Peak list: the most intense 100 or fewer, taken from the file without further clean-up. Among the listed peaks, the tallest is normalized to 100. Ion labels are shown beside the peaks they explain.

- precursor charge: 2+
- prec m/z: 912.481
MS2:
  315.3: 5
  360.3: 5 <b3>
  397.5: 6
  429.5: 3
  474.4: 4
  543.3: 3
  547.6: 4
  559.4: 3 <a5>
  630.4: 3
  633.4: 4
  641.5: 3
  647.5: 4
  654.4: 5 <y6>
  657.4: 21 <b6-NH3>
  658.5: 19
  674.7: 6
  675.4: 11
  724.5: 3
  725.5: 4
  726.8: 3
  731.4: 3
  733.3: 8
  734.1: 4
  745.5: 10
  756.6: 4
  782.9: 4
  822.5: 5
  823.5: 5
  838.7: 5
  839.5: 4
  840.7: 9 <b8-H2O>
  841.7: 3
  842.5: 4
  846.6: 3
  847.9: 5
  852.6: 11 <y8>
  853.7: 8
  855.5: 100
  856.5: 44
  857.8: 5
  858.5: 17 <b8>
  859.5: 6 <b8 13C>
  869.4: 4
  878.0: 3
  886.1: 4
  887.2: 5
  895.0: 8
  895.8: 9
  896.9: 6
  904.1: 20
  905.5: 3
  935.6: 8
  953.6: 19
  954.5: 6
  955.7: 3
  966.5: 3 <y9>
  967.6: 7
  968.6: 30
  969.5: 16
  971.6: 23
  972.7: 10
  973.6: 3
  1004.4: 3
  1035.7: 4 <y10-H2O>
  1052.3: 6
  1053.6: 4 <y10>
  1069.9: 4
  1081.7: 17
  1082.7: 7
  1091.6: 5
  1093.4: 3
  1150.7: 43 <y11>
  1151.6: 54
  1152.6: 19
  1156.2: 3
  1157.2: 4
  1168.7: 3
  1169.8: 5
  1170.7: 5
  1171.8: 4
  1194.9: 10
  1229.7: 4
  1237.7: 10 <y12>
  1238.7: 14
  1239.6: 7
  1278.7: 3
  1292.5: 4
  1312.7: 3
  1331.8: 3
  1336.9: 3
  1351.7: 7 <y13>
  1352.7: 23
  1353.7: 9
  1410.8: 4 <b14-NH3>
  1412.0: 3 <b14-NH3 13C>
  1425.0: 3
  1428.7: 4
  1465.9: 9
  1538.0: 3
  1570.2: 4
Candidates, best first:
1) LFVINSPSNPTGTVYSK - almost certain, 99%
PTMs: none
Molecular formula: C83H130N20O26
Matched intensity: 17%
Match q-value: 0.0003
Measured neutral mass: 1822.947 Da
Order not fixed by the main ion series: L1-V3, P10-T11, G12-K17

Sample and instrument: Organisms in this study: Bathymodiolus thermophilus and Bathymodiolus azoricus. Sample details: material: gill tissue. Enzyme used for proteolysis: trypsin. Expect fragment mass errors of up to 0.5 m/z.